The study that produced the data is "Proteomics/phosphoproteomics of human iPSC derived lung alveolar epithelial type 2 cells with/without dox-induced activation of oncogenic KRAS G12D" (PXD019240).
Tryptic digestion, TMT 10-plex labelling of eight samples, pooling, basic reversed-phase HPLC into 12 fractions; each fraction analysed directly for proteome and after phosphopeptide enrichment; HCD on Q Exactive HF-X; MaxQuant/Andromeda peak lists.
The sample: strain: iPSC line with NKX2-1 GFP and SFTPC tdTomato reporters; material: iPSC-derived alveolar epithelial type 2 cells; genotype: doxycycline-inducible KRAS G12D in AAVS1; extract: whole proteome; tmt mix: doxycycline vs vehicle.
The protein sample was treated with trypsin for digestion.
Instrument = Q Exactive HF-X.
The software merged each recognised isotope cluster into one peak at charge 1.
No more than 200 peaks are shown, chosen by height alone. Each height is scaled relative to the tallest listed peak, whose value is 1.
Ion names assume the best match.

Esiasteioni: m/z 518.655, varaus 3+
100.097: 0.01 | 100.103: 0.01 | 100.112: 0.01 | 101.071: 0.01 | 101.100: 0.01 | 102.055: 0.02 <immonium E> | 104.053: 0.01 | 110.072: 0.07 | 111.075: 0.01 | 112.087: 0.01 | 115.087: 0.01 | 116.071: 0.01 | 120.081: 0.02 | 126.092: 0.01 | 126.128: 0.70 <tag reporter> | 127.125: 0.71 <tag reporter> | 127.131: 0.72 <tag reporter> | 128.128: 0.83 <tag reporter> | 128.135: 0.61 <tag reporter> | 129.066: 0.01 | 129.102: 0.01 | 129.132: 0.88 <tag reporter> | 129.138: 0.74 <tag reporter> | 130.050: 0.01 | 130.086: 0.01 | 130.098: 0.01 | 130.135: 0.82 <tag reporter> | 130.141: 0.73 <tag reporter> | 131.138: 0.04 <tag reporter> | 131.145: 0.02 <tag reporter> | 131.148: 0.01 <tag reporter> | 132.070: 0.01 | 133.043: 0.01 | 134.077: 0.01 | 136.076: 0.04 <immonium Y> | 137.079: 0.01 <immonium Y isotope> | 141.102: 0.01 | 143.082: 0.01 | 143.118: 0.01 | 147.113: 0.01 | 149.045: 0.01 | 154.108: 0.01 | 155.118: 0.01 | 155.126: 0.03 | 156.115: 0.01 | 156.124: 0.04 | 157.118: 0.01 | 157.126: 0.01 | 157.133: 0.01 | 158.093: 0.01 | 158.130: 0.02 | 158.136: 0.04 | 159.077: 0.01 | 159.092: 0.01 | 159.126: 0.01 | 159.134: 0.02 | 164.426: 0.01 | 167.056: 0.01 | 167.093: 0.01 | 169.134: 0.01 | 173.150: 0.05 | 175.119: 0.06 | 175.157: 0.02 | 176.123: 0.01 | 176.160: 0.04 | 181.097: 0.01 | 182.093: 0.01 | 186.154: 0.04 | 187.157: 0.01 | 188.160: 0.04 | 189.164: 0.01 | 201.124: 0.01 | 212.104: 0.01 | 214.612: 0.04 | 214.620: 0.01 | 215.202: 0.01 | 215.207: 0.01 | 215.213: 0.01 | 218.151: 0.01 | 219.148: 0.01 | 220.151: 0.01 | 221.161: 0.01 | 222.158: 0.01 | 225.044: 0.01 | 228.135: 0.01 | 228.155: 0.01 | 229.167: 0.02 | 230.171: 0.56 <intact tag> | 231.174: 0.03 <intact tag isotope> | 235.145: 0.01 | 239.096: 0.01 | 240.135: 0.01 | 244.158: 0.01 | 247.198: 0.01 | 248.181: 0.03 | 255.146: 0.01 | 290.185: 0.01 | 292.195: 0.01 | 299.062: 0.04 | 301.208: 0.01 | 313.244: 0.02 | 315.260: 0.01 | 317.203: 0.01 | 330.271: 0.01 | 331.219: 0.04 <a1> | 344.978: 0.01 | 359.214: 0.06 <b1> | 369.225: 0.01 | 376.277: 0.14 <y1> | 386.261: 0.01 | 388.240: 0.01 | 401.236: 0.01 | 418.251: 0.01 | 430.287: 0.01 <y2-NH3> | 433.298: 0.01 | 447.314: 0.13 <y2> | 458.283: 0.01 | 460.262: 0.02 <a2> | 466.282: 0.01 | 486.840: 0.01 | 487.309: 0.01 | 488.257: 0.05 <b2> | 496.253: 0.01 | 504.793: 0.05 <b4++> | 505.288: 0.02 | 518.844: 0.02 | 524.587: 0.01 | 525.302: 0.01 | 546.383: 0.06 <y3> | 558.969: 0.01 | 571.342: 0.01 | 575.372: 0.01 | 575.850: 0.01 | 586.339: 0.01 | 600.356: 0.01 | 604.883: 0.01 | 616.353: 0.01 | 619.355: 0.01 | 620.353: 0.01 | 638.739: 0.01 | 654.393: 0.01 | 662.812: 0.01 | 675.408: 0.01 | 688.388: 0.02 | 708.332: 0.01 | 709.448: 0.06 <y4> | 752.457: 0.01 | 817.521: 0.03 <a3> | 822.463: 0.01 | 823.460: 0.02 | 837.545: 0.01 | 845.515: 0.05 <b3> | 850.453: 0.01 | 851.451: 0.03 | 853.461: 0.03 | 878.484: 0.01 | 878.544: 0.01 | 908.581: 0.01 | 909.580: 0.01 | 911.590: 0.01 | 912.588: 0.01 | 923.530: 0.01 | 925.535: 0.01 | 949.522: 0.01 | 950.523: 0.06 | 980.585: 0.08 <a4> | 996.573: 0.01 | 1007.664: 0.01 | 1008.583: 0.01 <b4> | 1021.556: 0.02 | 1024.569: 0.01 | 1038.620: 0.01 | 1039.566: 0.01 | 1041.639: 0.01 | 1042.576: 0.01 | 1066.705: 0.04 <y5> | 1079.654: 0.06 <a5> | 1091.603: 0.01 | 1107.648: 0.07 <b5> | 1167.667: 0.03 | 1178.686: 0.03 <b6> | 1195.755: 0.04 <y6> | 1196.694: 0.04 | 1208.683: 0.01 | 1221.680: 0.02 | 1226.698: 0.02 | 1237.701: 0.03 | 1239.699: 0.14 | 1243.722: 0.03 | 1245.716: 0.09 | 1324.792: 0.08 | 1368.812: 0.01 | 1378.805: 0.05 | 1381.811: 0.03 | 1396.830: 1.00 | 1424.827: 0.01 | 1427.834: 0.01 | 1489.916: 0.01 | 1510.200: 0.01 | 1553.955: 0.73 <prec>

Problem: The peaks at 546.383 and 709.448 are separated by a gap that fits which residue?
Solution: The match is tyrosine (Y): gap 163.065, residue mass 163.063.

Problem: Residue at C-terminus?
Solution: K, that is, lysine.

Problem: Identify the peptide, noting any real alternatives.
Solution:
* (+229.16)-EEK(+229.16)YVAK(+229.16) - very high

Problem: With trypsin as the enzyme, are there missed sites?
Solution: 1, namely after K3.